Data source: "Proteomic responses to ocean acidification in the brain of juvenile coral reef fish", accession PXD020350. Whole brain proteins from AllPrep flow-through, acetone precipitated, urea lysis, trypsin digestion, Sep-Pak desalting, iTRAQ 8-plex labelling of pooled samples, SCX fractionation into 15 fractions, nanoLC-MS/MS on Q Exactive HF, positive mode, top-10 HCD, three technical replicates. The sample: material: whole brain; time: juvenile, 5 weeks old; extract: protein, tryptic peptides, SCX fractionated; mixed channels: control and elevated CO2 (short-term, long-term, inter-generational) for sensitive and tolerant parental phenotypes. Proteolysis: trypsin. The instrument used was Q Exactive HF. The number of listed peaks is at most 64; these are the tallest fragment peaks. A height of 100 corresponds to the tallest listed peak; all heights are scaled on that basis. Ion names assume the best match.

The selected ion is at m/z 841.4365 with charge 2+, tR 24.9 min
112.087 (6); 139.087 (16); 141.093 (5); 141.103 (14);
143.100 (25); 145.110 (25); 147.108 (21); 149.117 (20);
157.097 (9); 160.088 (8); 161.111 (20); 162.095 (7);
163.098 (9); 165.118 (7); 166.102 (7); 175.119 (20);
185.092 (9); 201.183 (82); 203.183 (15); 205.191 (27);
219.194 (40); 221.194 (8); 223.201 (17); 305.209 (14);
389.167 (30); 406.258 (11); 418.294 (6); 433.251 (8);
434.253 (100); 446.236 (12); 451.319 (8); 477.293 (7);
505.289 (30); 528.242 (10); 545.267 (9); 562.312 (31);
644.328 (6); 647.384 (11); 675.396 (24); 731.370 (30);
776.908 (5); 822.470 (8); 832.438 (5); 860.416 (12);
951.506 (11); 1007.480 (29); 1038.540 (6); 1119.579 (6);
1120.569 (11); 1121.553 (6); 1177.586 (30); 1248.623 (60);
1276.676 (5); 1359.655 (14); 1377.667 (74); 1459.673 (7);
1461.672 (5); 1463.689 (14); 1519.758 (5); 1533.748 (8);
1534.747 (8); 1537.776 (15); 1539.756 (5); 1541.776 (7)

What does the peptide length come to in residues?
A total of 13 residues.

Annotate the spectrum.
389.167 (y(4)); 545.267 (y(5) +R); 644.328 (y(6) +V); 731.370 (y(7) +S); 860.416 (y(8) +E); 1007.480 (y(9) +F); 1120.569 (y(10) +I); 1177.586 (y(11) +G); 1248.623 (y(12) +A); 434.253 (b(1) +(+304.21)-E); 505.289 (b(2) +A); 562.312 (b(3) +G); 675.396 (b(4) +I); 822.470 (b(5) +F); 951.506 (b(6) +E); 1038.540 (b(7) +S); 528.242 (y(5)-NH3); 1276.676 (b(9)-NH3); 406.258 (a(1)); 477.293 (a(2)); 832.438 (precursor-H2O++); 157.097 (PS-CO internal); 185.092 (PS internal); 112.087 (Imm-R-NH3)

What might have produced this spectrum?
  (+304.21)-EAGIFESVRPSGE: almost certain, 99%